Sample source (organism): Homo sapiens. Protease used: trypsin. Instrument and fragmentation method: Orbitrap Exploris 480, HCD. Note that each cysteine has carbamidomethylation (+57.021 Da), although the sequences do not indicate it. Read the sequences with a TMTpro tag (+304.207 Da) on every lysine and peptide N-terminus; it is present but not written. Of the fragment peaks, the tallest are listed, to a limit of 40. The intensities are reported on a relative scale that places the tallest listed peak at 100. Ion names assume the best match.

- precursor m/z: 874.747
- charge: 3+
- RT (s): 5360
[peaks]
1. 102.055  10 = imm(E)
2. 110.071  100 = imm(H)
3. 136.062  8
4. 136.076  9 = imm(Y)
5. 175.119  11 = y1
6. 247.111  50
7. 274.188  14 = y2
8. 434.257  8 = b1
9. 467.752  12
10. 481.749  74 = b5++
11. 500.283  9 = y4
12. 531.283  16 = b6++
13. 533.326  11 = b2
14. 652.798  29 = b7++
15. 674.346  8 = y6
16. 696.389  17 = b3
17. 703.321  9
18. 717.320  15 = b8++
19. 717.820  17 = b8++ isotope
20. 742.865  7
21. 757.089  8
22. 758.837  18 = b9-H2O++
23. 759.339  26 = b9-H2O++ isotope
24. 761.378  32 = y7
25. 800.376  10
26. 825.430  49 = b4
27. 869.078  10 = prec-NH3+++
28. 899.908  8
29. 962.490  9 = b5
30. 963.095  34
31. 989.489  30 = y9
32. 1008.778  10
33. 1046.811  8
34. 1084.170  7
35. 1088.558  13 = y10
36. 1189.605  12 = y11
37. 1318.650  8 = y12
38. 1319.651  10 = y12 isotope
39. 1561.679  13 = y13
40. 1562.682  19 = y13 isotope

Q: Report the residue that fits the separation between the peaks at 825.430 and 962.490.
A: The gap equals 137.060 and corresponds to histidine (H), which has a residue mass of 137.059.

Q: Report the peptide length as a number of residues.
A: Residues: 19.

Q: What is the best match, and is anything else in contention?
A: EVYEHVY[+79.9663]ETVDISSSPEVR
Estimated probability: 0.99

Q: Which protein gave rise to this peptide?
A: Protein lin-7 homolog C (LIN7C, Q9NUP9), residues 52 to 70.

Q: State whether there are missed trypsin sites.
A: Zero.

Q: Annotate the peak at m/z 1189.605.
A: Identity of m/z 1189.605: y11 - the last 11 residues (TVDISSSPEVR), charge 1+.

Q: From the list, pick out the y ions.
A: y1, y2, y4, y6, y7, y9, y10, y11, y12 and y13.